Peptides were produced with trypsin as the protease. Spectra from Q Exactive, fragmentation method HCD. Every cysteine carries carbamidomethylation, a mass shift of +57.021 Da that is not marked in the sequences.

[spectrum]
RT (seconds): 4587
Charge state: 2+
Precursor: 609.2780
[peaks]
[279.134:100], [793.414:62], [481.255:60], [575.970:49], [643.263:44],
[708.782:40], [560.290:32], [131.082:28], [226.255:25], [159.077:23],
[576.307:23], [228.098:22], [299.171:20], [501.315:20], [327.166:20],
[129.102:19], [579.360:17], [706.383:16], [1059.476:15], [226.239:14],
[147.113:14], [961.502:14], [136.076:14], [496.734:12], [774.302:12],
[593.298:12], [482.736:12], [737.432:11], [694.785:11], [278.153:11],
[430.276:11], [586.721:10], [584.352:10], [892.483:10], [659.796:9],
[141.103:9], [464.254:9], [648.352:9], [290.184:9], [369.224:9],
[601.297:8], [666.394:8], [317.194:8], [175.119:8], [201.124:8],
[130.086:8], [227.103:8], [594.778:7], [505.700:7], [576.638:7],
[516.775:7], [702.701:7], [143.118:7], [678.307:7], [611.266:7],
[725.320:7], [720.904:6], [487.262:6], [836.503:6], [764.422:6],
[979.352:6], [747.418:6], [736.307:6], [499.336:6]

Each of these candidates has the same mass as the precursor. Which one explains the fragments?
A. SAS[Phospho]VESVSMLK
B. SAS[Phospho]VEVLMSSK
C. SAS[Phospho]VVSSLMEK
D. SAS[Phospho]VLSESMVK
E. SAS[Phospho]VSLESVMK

E, SAS[Phospho]VSLESVMK. Count of matched b and y ions: 5 for A, 5 for B, 5 for C, 7 for D and 9 for E.

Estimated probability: 0.99
Assignments: 129.10 (y1-H2O); 130.09 (y1-NH3); 131.08 (a2); 147.11 (y1); 159.08 (b2); 228.10 (b3-H3PO4); 278.15 (y2); 327.17 (b4-H3PO4); 464.25 (y4); 481.26 (y9-H3PO4++); 516.78 (y10-H3PO4++); 560.29 (parent-H3PO4++); 593.30 (y5); 706.38 (y6); 793.41 (y7); 892.48 (y8); 961.50 (y9-H3PO4); 1059.48 (y9)